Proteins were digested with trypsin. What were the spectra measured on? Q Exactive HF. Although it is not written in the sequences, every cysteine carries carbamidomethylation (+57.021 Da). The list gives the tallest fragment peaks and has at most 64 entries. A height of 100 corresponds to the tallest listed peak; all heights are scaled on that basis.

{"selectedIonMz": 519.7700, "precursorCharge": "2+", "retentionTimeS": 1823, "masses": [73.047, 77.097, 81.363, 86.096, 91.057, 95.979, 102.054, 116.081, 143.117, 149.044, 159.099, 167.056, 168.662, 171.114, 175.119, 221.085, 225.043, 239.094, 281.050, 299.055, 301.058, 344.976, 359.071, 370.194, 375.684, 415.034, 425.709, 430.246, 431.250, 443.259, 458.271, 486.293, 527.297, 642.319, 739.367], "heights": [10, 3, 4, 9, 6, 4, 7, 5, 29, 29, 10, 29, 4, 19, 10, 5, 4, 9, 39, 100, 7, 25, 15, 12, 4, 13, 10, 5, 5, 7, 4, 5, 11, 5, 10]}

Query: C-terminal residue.
That is arginine (R).

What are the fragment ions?
86.096 [imm. L/I] | 102.054 [imm. E] | 143.117 [a2] | 171.114 [b2] | 175.119 [y1] | 370.194 [y6++] | 425.709 [y7-H2O++] | 527.297 [y4] | 642.319 [y5]

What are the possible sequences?
GLEPDSHKR (0.99)